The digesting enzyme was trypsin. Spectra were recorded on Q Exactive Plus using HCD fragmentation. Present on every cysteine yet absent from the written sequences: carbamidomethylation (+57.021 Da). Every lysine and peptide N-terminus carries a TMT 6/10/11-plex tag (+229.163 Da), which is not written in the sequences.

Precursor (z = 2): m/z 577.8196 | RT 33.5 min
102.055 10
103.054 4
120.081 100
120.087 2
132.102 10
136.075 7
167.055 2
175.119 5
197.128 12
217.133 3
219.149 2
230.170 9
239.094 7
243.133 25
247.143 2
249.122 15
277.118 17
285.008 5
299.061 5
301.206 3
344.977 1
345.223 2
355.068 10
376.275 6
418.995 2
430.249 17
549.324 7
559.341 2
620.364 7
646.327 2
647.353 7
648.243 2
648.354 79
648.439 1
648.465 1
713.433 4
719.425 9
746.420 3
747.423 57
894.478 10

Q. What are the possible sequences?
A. AEFAVFEL
Posterior probability: 99%

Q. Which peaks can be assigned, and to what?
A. {"132.102": "y1", "301.206": "b1", "430.249": "b2", "648.354": "b4", "747.423": "b5", "243.133": "y2-H2O", "549.324": "a3", "719.425": "a5", "219.149": "internal VF-CO", "247.143": "internal VF", "249.122": "internal EF-CO", "277.118": "internal EF", "102.055": "E immonium", "120.081": "F immonium", "230.170": "whole tag"}

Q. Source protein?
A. Methionine biosynthesis protein MetW (EKJ_06500, A0A3T1CFV9), residues 190 to 197 (shared; other genes: 1).